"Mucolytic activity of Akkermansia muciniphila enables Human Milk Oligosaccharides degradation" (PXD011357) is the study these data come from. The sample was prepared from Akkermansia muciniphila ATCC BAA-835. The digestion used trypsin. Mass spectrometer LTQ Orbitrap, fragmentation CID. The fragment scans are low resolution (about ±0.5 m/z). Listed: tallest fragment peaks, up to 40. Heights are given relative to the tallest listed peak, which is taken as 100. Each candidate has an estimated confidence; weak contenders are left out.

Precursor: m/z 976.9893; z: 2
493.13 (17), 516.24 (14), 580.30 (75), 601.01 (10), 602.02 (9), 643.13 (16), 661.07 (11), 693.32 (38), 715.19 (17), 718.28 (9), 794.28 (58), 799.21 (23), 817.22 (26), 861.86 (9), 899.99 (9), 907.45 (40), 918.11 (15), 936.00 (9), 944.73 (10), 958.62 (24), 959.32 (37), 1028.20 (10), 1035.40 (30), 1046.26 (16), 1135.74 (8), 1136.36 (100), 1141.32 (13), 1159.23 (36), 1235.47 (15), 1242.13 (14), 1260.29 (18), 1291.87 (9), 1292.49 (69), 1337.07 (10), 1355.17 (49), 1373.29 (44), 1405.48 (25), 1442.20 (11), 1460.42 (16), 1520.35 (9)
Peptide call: TETTDLGVTQLTLSNGM[Oxidation]R
Estimated probability: 99%
Modified residues: oxidation on M17; Elemental formula: C79H137N23O32S; Calculated monoisotopic mass: 1951.9521 Da; Matched intensity: 75%; Cleavages seen: 11 of 17; From protein: Peptidase M16 domain protein (Amuc_0576, B2UPD6); Protein's organism: Akkermansia muciniphila; Neutral mass: 1951.964 Da; Stretches of unproven order: T1-E2, T3-D5, N15-R18
Peak identities: 493.13 (y4), 580.30 (y5), 643.13 (b6-H2O), 661.07 (b6), 693.32 (y6), 718.28 (b7), 794.28 (y7), 799.21 (b8-H2O), 817.22 (b8), 861.86 (y16++), 907.45 (y8), 918.11 (b9), 1028.20 (b10-H2O), 1035.40 (y9), 1046.26 (b10), 1136.36 (y10), 1141.32 (b11-H2O), 1159.23 (b11), 1235.47 (y11), 1260.29 (b12), 1292.49 (y12), 1373.29 (b13), 1405.48 (y13), 1460.42 (b14)